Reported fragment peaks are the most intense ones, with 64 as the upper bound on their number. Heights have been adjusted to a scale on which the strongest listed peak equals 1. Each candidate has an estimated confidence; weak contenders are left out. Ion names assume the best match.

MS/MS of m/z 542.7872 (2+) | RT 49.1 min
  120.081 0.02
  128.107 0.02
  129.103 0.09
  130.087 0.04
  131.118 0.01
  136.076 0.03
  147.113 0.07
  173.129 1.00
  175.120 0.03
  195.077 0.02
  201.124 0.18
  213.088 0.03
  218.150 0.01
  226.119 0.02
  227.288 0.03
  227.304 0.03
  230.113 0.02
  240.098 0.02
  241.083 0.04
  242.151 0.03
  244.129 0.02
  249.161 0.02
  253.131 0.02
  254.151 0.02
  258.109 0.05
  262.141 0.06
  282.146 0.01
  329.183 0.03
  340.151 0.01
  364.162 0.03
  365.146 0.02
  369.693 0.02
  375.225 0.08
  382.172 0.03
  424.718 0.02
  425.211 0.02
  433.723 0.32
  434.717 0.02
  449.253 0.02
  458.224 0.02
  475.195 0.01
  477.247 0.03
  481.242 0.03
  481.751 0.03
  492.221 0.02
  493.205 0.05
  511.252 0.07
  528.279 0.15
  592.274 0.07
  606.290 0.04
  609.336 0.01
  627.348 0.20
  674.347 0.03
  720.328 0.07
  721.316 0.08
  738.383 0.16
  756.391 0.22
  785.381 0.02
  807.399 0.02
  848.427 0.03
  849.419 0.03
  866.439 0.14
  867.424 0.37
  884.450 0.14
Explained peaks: 147.113 y1 | 262.141 y2 | 375.225 y3 | 528.279 y4 | 627.348 y5 | 756.391 y6 | 884.450 y7 | 201.124 b2 | 329.183 b3 | 458.224 b4 | 129.103 y1-H2O | 130.087 y1-NH3 | 244.129 y2-H2O | 511.252 y4-NH3 | 609.336 y5-H2O | 738.383 y6-H2O | 369.693 y6-H2O²⁺ | 866.439 y7-H2O | 867.424 y7-NH3 | 433.723 y7-H2O²⁺ | 173.129 a2 | 230.113 internal QE-CO | 240.098 internal QE-H2O | 242.151 internal LQ | 253.131 internal VH(ox) | 258.109 internal QE | 364.162 internal EVH(ox)-H2O | 382.172 internal EVH(ox) | 481.242 internal VH(ox)LD
Interpretation: SLQEVH(ox)LDK
ID confidence: fairly confident
Cleavages seen: 7 of 8
Precursor neutral mass: 1083.560 Da
Residues whose order the peaks leave open: S1-L2

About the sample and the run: The sample was obtained from Arabidopsis thaliana. The protease here was trypsin. Tandem mass spectra were obtained on Orbitrap Exploris 480 by means of HCD fragmentation.